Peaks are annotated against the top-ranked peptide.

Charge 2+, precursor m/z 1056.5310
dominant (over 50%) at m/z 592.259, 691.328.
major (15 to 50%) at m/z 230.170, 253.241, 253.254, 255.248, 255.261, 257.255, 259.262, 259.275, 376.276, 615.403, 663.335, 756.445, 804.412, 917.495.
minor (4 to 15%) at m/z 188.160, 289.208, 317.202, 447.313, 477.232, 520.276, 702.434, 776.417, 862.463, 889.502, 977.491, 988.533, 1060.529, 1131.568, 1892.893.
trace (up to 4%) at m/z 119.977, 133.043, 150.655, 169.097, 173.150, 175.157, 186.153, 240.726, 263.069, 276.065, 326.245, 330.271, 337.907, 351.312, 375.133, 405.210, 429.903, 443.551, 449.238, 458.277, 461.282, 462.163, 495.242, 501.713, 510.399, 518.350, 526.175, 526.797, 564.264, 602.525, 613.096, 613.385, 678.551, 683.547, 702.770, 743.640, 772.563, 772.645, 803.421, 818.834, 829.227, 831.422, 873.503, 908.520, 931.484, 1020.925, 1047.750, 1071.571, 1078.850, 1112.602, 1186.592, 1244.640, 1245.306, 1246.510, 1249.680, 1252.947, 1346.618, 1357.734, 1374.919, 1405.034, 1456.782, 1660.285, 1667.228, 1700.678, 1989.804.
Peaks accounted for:
376.276 y1
447.313 y2
518.350 y3
615.403 y4
702.434 y5
862.463 y6
977.491 y7
317.202 b1
477.232 b2
592.259 b3
691.328 b4
804.412 b5
917.495 b6
988.533 b7
1060.529 y8-CH4SO
1131.568 y9-CH4SO
1357.734 y11-CH4SO
1071.571 b8-CH4SO
1186.592 b9-CH4SO
1346.618 b10-CH4SO
289.208 a1
449.238 a2
564.264 a3
663.335 a4
776.417 a5
889.502 a6
169.097 int(PA)
263.069 int(M[+15.9949]D)
276.065 int(C[+57.0215]D)
326.245 int(VIL)
375.133 int(C[+57.0215]DV)
133.043 immonium C(cam)
230.170 tag ion
Putative peptide: [+229.1629]-SC[+57.0215]DVILAM[+15.9949]DC[+57.0215]SPAAK[+229.1629]
Probability: 0.99
Alternative assignments: none
PTMs: a TMT 6/10/11-plex tag on the N-terminus, carbamidomethylation on C2, oxidation on M8, carbamidomethylation on C10 and a TMT 6/10/11-plex tag on K15 | Chemical formula: C82[13C]8H152N20[15N]2O29S3 | Theoretical neutral mass: 2111.0467 Da | Cleavages seen: 14 of 14 | Protein's organism: Mytilus galloprovincialis | Measured neutral mass: 2111.047 Da

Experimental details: Source organism: Mytilus galloprovincialis. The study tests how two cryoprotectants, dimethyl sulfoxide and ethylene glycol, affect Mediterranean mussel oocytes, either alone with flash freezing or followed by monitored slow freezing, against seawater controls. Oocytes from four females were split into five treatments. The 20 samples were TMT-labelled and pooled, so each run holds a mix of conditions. Sample conditions: material: oocytes; multiplexed conditions: seawater control, DMSO 1.5 M, ethylene glycol 1.5 M, each cryoprotectant with flash freezing or monitored slow freezing; fraction: 4. The proteins had been digested by trypsin. Instrument used: LTQ Orbitrap Elite.